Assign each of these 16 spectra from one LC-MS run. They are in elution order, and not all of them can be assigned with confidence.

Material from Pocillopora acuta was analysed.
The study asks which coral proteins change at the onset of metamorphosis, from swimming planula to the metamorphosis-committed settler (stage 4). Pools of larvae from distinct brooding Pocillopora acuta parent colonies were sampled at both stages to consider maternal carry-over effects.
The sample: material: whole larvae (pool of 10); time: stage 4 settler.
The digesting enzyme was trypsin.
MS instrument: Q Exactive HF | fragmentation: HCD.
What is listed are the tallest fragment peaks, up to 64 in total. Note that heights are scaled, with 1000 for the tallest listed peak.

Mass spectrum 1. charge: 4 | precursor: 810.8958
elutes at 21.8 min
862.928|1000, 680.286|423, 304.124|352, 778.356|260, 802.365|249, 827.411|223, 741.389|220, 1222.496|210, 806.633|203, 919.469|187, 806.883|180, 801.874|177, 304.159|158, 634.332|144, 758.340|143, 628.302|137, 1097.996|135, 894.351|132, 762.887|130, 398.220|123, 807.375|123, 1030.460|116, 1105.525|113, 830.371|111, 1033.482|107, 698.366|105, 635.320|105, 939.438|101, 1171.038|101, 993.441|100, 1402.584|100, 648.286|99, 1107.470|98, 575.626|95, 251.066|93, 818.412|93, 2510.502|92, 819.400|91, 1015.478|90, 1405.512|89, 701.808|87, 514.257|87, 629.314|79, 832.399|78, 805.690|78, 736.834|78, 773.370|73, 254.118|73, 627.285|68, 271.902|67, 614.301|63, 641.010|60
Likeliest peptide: ERLDNIC(cam)ESGNNIAEEKPQNRPEIEER selected as M+1
Confidence in the match: 0.90
Chemical formula: C131H215N43O51S | Share of listed intensity explained: 41% | Measured neutral mass: 3239.554 Da (M+1 peak)
Assigned peaks: 304.159 (y2); 514.257 (b4); 575.626 (y14^3); 628.302 (b5); 634.332 (y10^2); 698.366 (y11^2); 701.808 (b12^2); 741.389 (b6); 758.340 (b13^2); 762.887 (y12^2); 818.412 (y13-H2O^2); 827.411 (y13^2); 862.928 (y14^2); 919.469 (y15^2); 1030.460 (b8); 1105.525 (y19^2); 1402.584 (b12)

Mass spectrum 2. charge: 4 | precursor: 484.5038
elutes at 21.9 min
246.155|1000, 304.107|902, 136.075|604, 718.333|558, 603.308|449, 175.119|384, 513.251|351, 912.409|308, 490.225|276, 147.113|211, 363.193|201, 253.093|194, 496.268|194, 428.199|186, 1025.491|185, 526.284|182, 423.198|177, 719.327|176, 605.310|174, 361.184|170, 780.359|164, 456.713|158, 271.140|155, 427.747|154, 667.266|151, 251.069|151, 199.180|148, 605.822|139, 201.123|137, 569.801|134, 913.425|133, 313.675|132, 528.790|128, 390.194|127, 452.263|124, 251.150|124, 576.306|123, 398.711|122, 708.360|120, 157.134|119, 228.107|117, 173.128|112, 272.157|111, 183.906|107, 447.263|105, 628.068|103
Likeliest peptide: KLM(ox)HQAAILGHDLEDAR selected as M+1
Confidence in the match: 0.95
Chemical formula: C82H136N26O26S | Share of listed intensity explained: 55% | Measured neutral mass: 1933.986 Da (M+1 peak)
Assigned peaks: 175.119 (y1); 246.155 (y2); 253.093 (internal HD); 271.140 (internal QAA); 361.184 (y3); 363.193 (b6^2); 390.194 (b7-NH3^2); 398.711 (b7^2); 423.198 (internal LGHD); 428.199 (y7^2); 456.713 (y8^2); 490.225 (y4); 513.251 (y9^2); 526.284 (b4); 569.801 (y10^2); 603.308 (y5); 605.310 (y11^2); 708.360 (b6-NH3); 718.333 (y6); 912.409 (y8); 1025.491 (y9)

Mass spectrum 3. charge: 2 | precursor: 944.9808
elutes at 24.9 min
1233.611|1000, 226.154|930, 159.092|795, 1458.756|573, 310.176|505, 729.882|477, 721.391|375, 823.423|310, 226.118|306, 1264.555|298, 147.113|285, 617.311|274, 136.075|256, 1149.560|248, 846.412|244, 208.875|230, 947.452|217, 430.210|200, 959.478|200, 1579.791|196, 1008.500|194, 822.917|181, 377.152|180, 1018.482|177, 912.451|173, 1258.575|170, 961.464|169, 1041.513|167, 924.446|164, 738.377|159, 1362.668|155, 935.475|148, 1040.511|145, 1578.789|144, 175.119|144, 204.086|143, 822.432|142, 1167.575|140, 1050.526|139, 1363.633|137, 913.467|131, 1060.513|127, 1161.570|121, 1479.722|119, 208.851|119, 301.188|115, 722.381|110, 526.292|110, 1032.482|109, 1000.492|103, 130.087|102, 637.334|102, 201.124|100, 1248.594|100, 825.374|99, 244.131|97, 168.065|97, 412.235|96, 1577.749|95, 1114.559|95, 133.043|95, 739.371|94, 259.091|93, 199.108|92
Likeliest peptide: GSVWPKPQGETPSGAVYK selected as M+1
Confidence in the match: 0.99
Chemical formula: C86H130N22O26 | Share of listed intensity explained: 61% | Measured neutral mass: 1887.947 Da (M+1 peak)
Assigned peaks: 130.087 (y1-NH3); 136.075 (immonium Y); 147.113 (y1); 159.092 (immonium W); 199.108 (internal TP); 226.118 (b3-H2O); 226.154 (internal PK); 244.131 (b3); 310.176 (y2); 412.235 (internal WPK); 430.210 (b4); 617.311 (y12^2); 637.334 (internal PKPQGE); 721.391 (y7); 729.882 (y14^2); 822.432 (y8); 822.917 (y15^2); 823.423 (y15^2 13C); 935.475 (parent-H2O^2); 1008.500 (y10); 1149.560 (b11-H2O); 1167.575 (b11); 1233.611 (y12); 1458.756 (y14); 1479.722 (b15); 1578.789 (b16); 1579.791 (b16 13C)

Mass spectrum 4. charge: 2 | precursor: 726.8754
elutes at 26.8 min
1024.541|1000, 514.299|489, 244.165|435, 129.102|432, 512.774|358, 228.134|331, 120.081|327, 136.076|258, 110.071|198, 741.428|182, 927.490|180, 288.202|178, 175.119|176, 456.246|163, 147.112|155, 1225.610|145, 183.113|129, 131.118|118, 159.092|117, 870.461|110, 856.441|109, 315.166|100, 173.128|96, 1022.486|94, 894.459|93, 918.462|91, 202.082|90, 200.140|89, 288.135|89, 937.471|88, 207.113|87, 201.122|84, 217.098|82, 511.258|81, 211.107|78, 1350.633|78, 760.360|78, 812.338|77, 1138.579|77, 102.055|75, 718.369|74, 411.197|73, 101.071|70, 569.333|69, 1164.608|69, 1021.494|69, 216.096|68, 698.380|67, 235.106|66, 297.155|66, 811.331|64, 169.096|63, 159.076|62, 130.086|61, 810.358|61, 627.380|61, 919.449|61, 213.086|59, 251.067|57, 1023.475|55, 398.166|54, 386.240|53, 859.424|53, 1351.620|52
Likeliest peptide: VQSLKGSTEMSGTK
Confidence in the match: 0.30
Next best: WTNLEDVAGYRK selected as M+1 (0.20)
The evidence is split between these peptides.
Measured neutral mass: 1451.736 Da
Assigned peaks (best match): 101.071 (immonium Q); 102.055 (immonium E); 129.102 (y1-H2O); 130.086 (y1-NH3); 147.112 (y1); 200.140 (a2); 211.107 (b2-NH3); 228.134 (b2); 297.155 (b3-H2O); 315.166 (b3); 1138.579 (y11); 1225.610 (y12)

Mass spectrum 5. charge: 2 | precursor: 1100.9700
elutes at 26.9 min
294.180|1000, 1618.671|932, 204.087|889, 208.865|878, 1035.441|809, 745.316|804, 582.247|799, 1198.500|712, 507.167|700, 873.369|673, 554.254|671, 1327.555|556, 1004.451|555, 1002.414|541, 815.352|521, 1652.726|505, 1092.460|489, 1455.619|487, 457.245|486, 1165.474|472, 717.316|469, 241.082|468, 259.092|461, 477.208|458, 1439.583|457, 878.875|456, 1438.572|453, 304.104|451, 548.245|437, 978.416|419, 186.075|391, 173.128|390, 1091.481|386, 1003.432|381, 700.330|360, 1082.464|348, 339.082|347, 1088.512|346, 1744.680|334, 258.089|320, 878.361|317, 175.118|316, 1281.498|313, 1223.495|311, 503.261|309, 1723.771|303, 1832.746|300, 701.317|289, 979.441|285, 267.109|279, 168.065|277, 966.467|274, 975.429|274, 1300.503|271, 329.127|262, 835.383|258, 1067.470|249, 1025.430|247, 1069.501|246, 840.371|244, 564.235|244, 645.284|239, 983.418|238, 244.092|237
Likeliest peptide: TVDEHYQEYGYDNEYFK selected as M+1
Confidence in the match: 0.99
Chemical formula: C100H130N22O35 | Share of listed intensity explained: 45% | Measured neutral mass: 2199.925 Da (M+1 peak)
Assigned peaks: 173.128 (a2); 294.180 (y2); 457.245 (y3); 554.254 (a5); 564.235 (b5-H2O); 582.247 (b5); 700.330 (y5); 717.316 (a6); 745.316 (b6); 815.352 (y6); 873.369 (b7); 878.361 (y13^2); 978.416 (y7); 1002.414 (b8); 1035.441 (y8); 1165.474 (b9); 1198.500 (y9); 1327.555 (y10); 1438.572 (y11-NH3); 1439.583 (y11-NH3 13C); 1455.619 (y11); 1618.671 (y12)

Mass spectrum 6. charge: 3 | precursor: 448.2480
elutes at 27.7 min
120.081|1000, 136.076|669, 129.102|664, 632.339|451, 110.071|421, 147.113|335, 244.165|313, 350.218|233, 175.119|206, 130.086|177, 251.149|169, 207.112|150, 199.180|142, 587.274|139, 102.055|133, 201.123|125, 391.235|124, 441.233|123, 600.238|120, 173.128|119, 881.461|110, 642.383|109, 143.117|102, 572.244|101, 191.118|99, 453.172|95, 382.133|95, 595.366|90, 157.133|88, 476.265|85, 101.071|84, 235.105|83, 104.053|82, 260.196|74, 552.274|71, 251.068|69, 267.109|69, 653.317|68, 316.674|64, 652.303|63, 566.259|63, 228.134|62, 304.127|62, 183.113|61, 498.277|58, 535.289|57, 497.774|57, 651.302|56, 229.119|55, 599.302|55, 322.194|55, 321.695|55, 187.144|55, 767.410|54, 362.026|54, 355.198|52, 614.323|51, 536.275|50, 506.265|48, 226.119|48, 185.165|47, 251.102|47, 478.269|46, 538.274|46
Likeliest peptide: YALINGDHGIIR selected as M+1
Confidence in the match: 0.99
Chemical formula: C60H96N18O17 | Share of listed intensity explained: 29% | Measured neutral mass: 1341.722 Da (M+1 peak)
Assigned peaks: 110.071 (immonium H); 136.076 (immonium Y); 175.119 (y1); 207.112 (a2); 235.105 (b2); 441.233 (y8^2); 497.774 (y9^2); 498.277 (y9^2 13C); 595.366 (y5); 614.323 (b6-H2O); 632.339 (b6); 767.410 (y7); 881.461 (y8)

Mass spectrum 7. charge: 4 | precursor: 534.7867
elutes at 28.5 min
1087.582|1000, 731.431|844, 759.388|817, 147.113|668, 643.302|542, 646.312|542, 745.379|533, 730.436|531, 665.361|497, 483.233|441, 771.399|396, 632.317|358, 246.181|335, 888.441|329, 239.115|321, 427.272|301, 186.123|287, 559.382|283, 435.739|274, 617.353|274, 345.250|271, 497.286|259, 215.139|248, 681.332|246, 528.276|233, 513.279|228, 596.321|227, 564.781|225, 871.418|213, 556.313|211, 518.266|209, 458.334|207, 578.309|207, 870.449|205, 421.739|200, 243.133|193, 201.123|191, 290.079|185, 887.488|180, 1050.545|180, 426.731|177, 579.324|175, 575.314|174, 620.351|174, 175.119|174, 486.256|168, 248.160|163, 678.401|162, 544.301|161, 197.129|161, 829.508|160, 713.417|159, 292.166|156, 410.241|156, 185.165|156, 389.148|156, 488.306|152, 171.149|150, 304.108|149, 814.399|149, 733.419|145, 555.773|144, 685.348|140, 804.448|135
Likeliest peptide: KGQLEEEGKEYLGDTLVVK selected as M+1
Confidence in the match: 0.99
Chemical formula: C94H155N23O33 | Share of listed intensity explained: 27% | Measured neutral mass: 2135.118 Da (M+1 peak)
Assigned peaks: 147.113 (y1); 186.123 (b2); 246.181 (y2); 345.250 (y3); 410.241 (b4-NH3); 458.334 (y4); 555.773 (b10-H2O^2); 556.313 (b5); 559.382 (y5); 564.781 (b10^2); 646.312 (b11^2); 685.348 (b6); 713.417 (y7-H2O); 731.431 (y7); 814.399 (b7); 871.418 (b8)

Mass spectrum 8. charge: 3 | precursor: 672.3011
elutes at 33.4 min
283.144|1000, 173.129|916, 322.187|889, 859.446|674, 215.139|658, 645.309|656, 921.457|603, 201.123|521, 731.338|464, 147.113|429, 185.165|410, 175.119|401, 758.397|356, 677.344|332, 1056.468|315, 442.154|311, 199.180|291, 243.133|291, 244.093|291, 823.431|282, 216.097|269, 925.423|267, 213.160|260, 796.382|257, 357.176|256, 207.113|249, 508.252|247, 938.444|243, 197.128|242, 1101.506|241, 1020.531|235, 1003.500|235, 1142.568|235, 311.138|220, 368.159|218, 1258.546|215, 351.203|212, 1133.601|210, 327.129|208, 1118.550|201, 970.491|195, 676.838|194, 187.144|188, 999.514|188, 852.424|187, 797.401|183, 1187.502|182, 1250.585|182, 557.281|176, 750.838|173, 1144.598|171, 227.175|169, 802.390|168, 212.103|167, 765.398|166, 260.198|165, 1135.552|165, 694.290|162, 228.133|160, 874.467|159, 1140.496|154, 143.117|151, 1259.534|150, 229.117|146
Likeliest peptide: AAQNELEAMMESKDDFGK selected as M+1
Confidence in the match: 0.85
Chemical formula: C83H132N22O32S2 | Share of listed intensity explained: 13% | Measured neutral mass: 2013.881 Da (M+1 peak)
Assigned peaks: 147.113 (y1); 351.203 (y3); 368.159 (b4-NH3); 694.290 (y12^2); 750.838 (y13^2); 796.382 (y7); 925.423 (y8); 1056.468 (y9); 1187.502 (y10); 1258.546 (y11)

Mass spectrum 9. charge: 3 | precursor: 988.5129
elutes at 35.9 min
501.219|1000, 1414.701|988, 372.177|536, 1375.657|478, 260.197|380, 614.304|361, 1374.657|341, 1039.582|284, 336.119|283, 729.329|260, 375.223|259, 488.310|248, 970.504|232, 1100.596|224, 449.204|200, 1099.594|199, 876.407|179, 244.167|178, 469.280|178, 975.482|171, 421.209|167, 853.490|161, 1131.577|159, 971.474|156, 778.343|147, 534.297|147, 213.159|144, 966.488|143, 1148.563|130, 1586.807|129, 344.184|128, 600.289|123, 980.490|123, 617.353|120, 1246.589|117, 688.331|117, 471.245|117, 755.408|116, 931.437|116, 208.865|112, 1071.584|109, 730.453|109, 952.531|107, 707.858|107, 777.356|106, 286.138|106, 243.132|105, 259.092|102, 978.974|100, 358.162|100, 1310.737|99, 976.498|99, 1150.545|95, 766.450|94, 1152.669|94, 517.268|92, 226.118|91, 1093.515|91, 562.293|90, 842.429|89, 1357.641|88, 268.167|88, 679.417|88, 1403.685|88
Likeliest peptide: VIIYNYDVSNDQQQQISVSSPLPQPK selected as M+3
Confidence in the match: 0.70
Next best: VIIYNYDVSN(deam)DQQQQISVSSPLPQPK selected as M+2 (0.05); VIIYN(deam)YDVSNDQQQQISVSSPLPQPK selected as M+2 (0.05)
The 1 Da shift has two readings: isotope or deamidation.
Measured neutral mass: 2962.517 Da (M+3 peak)
Assigned peaks (best match): 213.159 (b2); 244.167 (y2); 469.280 (y4); 679.417 (y6); 766.450 (y7); 853.490 (y8); 1039.582 (y10); 1152.669 (y11)

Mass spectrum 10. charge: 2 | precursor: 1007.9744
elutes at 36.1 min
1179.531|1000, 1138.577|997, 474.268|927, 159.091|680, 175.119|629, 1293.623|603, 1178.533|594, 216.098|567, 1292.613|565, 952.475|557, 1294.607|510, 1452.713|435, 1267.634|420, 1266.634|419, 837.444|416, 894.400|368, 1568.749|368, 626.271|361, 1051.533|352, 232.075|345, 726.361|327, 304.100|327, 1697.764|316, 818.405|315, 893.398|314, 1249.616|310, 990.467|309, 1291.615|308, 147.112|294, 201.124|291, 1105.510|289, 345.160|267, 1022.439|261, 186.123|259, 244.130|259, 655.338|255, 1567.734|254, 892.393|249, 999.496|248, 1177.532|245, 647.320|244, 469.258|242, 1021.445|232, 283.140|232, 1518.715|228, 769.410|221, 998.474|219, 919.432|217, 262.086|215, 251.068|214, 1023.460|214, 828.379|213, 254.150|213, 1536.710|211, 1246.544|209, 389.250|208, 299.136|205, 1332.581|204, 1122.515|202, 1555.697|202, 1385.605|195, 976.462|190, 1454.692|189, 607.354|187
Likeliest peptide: TNTEDWQSVDTEAFTIR selected as M+2
Confidence in the match: 0.99
Chemical formula: C86H129N23O33 | Share of listed intensity explained: 32% | Measured neutral mass: 2013.934 Da (M+2 peak)
Assigned peaks: 159.091 (immonium W); 175.119 (y1); 216.098 (b2); 299.136 (b3-H2O); 389.250 (y3); 607.354 (y5); 837.444 (y7); 952.475 (y8); 1051.533 (y9); 1138.577 (y10); 1249.616 (y11-NH3); 1266.634 (y11); 1267.634 (y11 13C); 1452.713 (y12); 1567.734 (y13); 1568.749 (y13 13C)

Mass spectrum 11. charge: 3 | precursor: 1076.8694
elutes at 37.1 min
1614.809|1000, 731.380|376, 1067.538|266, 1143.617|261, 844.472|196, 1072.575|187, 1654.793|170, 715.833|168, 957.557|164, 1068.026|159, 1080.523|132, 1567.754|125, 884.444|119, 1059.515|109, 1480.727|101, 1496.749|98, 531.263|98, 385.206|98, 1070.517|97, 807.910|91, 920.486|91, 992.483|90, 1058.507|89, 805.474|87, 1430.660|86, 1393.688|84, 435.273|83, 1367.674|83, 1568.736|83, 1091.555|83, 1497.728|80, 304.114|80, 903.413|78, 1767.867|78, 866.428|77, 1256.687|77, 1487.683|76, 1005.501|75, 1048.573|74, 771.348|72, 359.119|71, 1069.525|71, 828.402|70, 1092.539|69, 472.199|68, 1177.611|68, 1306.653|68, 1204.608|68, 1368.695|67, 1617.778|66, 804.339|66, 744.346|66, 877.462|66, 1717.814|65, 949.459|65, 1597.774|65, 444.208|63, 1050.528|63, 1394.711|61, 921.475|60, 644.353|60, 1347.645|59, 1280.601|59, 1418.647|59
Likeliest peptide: KPELSLFHDPDEGHKEYLVDIFENQAR selected as M+2
Confidence in the match: 0.90
Chemical formula: C145H216N38O46 | Share of listed intensity explained: 16% | Measured neutral mass: 3227.586 Da (M+2 peak)
Assigned peaks: 877.462 (y7); 992.483 (y8); 1050.528 (b9-NH3); 1059.515 (b18-H2O^2); 1067.538 (b9); 1070.517 (parent-NH3^3); 1080.523 (y18^2); 1091.555 (y9); 1204.608 (y10); 1367.674 (y11); 1496.749 (y12)

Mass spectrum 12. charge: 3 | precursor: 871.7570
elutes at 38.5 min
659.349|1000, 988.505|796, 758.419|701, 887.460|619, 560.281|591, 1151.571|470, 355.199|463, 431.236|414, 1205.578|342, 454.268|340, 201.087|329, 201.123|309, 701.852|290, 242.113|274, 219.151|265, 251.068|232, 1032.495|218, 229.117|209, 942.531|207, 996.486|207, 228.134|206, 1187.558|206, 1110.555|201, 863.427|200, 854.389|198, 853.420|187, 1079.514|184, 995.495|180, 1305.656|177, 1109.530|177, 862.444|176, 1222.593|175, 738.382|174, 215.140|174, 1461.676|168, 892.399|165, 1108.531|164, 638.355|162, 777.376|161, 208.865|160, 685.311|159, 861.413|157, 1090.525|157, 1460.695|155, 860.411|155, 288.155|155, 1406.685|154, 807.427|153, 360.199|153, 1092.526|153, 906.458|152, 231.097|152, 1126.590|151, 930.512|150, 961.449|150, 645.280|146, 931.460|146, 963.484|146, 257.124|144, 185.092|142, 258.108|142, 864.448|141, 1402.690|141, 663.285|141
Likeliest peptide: EAIDSFIKADDPSAYTEVVEAANR selected as M+2
Confidence in the match: 0.99
Chemical formula: C113H175N29O42 | Share of listed intensity explained: 46% | Measured neutral mass: 2612.249 Da (M+2 peak)
Assigned peaks: 185.092 (internal PS); 201.087 (b2); 201.123 (internal ID-CO); 229.117 (internal ID); 231.097 (internal TE); 257.124 (internal AAN); 360.199 (y3); 431.236 (y4); 560.281 (y5); 659.349 (y6); 758.419 (y7); 854.389 (y16^2); 887.460 (y8); 988.505 (y9); 1151.571 (y10); 1187.558 (b11-H2O); 1205.578 (b11); 1406.685 (y13); 1460.695 (b14)

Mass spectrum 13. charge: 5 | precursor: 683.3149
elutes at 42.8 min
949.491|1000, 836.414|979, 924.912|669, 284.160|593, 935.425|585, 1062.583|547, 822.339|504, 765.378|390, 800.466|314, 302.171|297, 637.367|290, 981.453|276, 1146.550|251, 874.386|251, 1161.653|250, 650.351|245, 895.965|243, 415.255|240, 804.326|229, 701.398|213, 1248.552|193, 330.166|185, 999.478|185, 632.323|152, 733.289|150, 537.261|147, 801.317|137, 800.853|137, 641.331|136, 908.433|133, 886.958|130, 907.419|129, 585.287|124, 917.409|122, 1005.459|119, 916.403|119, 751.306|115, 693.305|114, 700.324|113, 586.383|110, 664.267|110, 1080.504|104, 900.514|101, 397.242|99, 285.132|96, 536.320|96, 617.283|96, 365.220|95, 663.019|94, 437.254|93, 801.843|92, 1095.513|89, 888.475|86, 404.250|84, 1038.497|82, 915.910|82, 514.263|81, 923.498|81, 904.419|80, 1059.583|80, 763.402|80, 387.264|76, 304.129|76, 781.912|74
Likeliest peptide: HFTYDSALWTDLITFNTHGGETGFDAHETK selected as M+1
Confidence in the match: 0.99
Chemical formula: C154H215N39O50 | Share of listed intensity explained: 33% | Measured neutral mass: 3411.538 Da (M+1 peak)
Assigned peaks: 285.132 (b2); 330.166 (internal TDL); 514.263 (y4); 664.267 (b5); 693.305 (y13^2); 700.324 (y6); 733.289 (b6-H2O); 751.306 (b6); 800.853 (y15^2); 804.326 (b7-H2O); 822.339 (b7); 874.386 (y16^2); 904.419 (y8); 915.910 (y17-H2O^2); 916.403 (y17-NH3^2); 917.409 (b8-H2O); 924.912 (y17^2); 935.425 (b8); 981.453 (y18^2); 1005.459 (y9); 1095.513 (y20^2); 1248.552 (y12)

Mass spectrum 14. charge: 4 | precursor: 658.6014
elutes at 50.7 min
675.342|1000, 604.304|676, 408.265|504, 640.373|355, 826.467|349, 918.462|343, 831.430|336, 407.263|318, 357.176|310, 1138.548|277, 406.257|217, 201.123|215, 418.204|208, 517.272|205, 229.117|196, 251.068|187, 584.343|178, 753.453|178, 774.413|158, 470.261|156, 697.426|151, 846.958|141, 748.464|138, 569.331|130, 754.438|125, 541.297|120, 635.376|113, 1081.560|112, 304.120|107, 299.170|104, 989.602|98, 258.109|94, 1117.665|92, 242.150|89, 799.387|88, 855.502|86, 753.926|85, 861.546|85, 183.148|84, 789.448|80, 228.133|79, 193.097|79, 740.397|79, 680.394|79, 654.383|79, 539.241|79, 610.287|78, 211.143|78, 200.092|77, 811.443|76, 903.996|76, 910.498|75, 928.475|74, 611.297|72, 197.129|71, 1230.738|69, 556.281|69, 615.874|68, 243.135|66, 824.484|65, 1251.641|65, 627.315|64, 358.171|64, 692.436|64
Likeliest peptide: VEQIVAIAQELNALGYSGVASVNER selected as M+1
Confidence in the match: 0.95
Chemical formula: C114H188N32O39 | Share of listed intensity explained: 52% | Measured neutral mass: 2630.376 Da (M+1 peak)
Assigned peaks: 201.123 (a2); 228.133 (internal LN); 229.117 (b2); 242.150 (internal QI); 243.135 (internal EL); 258.109 (internal EQ); 299.170 (internal LNA); 357.176 (b3); 418.204 (y3); 470.261 (b4); 517.272 (y4); 569.331 (b5); 604.304 (y5); 640.373 (b6); 675.342 (y6); 753.453 (b7); 774.413 (y7); 824.484 (b8); 831.430 (y8); 918.462 (y9); 1138.548 (y11); 1251.641 (y12)

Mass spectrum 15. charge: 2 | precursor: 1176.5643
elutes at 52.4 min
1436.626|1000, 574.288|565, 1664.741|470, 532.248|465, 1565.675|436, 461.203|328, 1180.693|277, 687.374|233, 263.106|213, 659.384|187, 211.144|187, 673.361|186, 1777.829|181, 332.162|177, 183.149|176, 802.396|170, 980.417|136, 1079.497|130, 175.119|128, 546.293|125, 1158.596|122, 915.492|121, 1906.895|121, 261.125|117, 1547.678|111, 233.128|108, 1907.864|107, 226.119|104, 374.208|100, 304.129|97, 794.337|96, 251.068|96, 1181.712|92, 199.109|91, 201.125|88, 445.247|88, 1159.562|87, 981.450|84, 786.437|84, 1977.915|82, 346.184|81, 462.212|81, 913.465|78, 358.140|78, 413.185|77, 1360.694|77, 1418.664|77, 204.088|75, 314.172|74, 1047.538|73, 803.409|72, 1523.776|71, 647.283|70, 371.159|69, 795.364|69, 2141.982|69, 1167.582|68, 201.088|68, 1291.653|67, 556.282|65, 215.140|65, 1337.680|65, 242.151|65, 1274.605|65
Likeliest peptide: LPYAEIVEPMEVWFDGENGR selected as M+1
Confidence in the match: 0.99
Chemical formula: C107H155N25O33S | Share of listed intensity explained: 69% | Measured neutral mass: 2351.114 Da (M+1 peak)
Assigned peaks: 175.119 (y1); 183.149 (a2); 201.088 (internal AE); 211.144 (b2); 233.128 (internal PY-CO); 261.125 (internal PY); 263.106 (internal FD); 314.172 (internal AEI); 332.162 (internal PYA); 346.184 (y3); 374.208 (b3); 445.247 (b4); 461.203 (internal PYAE); 532.248 (y5); 546.293 (a5); 556.282 (b5-H2O); 574.288 (b5); 647.283 (y6); 673.361 (internal PYAEIV); 687.374 (b6); 786.437 (b7); 794.337 (y7); 915.492 (b8); 980.417 (y8); 1079.497 (y9); 1436.626 (y12); 1547.678 (y13-H2O); 1565.675 (y13); 1664.741 (y14); 1777.829 (y15); 1906.895 (y16); 1977.915 (y17)

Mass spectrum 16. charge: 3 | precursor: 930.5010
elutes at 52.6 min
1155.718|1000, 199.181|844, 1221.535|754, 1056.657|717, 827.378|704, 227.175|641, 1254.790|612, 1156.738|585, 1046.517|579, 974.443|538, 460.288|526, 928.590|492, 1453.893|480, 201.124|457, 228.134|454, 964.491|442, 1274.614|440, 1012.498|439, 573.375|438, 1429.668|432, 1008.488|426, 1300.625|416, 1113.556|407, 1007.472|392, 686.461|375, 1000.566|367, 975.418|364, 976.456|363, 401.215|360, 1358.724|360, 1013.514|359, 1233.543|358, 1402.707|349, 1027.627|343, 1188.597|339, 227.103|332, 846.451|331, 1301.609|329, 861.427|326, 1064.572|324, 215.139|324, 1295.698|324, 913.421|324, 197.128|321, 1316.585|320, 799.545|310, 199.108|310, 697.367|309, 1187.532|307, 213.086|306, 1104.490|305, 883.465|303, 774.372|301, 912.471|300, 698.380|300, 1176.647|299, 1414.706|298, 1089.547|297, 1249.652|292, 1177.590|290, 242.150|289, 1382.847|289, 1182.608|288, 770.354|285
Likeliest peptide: ILGETM(ox)QSSEEIAQVVQEIILGQKK selected as M+2
Confidence in the match: 0.98
Chemical formula: C120H207N31O42S | Share of listed intensity explained: 29% | Measured neutral mass: 2788.481 Da (M+2 peak)
Assigned peaks: 199.181 (a2); 227.175 (b2); 460.288 (y4); 573.375 (y5); 686.461 (y6); 799.545 (y7); 928.590 (y8); 1056.657 (y9); 1155.718 (y10); 1221.535 (b11); 1254.790 (y11); 1382.847 (y12); 1453.893 (y13)